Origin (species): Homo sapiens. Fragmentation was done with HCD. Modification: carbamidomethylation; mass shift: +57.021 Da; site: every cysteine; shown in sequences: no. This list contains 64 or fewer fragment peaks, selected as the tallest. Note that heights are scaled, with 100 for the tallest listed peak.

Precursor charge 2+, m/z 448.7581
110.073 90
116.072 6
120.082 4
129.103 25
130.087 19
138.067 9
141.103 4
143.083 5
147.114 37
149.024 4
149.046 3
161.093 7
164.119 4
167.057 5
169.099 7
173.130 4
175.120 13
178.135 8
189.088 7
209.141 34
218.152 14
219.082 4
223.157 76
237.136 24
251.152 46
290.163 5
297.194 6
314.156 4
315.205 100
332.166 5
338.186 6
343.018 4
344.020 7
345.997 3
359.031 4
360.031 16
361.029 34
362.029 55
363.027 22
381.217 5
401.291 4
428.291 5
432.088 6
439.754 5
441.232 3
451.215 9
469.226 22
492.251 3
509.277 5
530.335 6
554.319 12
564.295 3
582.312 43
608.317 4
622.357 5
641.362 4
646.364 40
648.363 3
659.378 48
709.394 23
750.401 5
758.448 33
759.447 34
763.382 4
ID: HISMIPAK (99%)
PTMs: none
Formula: C40H69N11O10S
Calculated monoisotopic mass: 895.4950 Da
Intensity explained: 59%
Cleavages seen: 7 of 7
Taxon: Homo sapiens
Fragment matches: 110.073 is immonium H, 129.103 is y1-H2O+, 130.087 is y1-NH3+, 141.103 is internal PA-CO, 147.114 is y1+, 169.099 is internal PA, 218.152 is y2+, 219.082 is internal SM, 223.157 is a2+, 251.152 is b2+, 297.194 is y3-H2O+, 314.156 is internal ISM-H2O, 315.205 is y3+, 332.166 is internal ISM, 338.186 is b3+, 428.291 is y4+, 439.754 is prec-H2O++, 441.232 is a4+, 451.215 is b4-H2O+, 469.226 is b4+, 554.319 is a5+, 564.295 is b5-H2O+, 582.312 is b5+, 646.364 is y6+, 750.401 is b7+, 759.447 is y7+